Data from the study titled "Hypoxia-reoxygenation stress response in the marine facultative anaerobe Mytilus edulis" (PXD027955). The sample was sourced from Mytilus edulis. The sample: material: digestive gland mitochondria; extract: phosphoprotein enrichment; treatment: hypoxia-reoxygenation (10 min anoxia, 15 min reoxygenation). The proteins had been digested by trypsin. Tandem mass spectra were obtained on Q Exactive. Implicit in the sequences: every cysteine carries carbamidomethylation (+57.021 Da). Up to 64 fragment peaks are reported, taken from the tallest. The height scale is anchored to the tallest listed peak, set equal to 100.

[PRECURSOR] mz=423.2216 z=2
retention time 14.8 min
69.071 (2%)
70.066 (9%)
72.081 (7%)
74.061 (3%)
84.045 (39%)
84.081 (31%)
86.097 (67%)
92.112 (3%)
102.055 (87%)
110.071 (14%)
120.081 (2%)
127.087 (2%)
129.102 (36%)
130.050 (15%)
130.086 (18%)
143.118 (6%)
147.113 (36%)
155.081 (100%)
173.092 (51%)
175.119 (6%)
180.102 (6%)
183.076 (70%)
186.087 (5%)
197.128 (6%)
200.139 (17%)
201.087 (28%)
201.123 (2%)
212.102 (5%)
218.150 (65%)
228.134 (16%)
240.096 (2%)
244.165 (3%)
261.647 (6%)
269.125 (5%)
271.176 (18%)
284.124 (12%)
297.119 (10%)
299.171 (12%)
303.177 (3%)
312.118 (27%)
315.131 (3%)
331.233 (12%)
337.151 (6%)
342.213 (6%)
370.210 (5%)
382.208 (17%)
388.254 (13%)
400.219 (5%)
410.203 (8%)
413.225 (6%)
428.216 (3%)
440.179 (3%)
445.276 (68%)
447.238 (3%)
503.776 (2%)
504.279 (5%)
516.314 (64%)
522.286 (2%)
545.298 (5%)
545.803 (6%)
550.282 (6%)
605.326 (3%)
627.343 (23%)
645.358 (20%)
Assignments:
ion	m/z
imm E-H2O	84.045
imm K-NH3	84.081
imm L/I	86.097
a1	102.055
y1-H2O	129.102
y1-NH3	130.086
y1	147.113
a2	173.092
b2-H2O	183.076
internal AGG	186.087
y2-H2O	200.139
b2	201.087
y2-NH3	201.123
y2	218.150
internal GGI	228.134
internal AGGI	299.171
b3-H2O	312.118
internal EAGG	315.131
y3	331.233
y4	388.254
b5-H2O	440.179
y5	445.276
y6	516.314
y7-H2O	627.343
y7	645.358
Rank 1: EAEAGGIAK
Probability correct: 0.99
Modified residues: none | Precursor error: -0.5 ppm | Explained intensity: 71% | Cleavages seen: 7 of 8 | Measured neutral mass: 844.429 Da | Residues the ladder does not order: E1-A2